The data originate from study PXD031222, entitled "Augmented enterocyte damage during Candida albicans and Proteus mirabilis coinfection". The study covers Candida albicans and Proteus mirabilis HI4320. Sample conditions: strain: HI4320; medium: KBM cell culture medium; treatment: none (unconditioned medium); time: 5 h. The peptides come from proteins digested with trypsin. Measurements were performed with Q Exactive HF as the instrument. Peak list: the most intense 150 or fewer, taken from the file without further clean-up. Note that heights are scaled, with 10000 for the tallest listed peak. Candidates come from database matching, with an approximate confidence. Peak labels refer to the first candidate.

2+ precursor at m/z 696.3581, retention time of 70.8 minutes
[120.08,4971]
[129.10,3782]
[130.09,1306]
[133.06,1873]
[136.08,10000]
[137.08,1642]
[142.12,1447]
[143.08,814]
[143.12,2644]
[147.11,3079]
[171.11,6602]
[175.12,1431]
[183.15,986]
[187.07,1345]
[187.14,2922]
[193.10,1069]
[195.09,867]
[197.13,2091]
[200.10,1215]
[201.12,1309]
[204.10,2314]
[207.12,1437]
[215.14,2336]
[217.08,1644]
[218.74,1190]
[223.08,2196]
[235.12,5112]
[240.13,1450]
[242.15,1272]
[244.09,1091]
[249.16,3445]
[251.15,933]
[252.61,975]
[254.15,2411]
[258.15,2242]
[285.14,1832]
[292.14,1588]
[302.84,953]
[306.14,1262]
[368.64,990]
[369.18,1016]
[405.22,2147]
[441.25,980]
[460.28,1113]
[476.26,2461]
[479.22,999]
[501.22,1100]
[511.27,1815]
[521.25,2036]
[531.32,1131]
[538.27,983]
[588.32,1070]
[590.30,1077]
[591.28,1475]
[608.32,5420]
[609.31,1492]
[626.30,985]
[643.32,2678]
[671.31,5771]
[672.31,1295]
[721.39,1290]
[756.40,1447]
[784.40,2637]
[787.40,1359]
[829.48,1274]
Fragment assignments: 133.06 is y1+ +N, 204.10 is y2+ +A, 511.27 is y5+ +HGL, 608.32 is y6+ +P, 721.39 is y7+ +I, 171.11 is b2+ +LG, 258.15 is b3+ +S, 671.31 is b6+ +EFH, 784.40 is b7+ +I, 538.27 is b10++ +PHG, 187.07 is y2-NH3+, 591.28 is y6-NH3+, 240.13 is b3-H2O+, 369.18 is b4-H2O+, 143.12 is a2+, 643.32 is a6+, 242.15 is internal GLA, 292.14 is internal PHG, 405.22 is internal IPHG, 476.26 is internal PHGLA, 120.08 is imm(F), 672.31 is b6+ M+1
Sequences that fit:
1. LGSEFHIPHGLAN (confident, 99%)
Modified residues: none | Matched intensity: 42% | Backbone bonds with an ion: 8 of 12 | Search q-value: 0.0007 | Taxon: Proteus mirabilis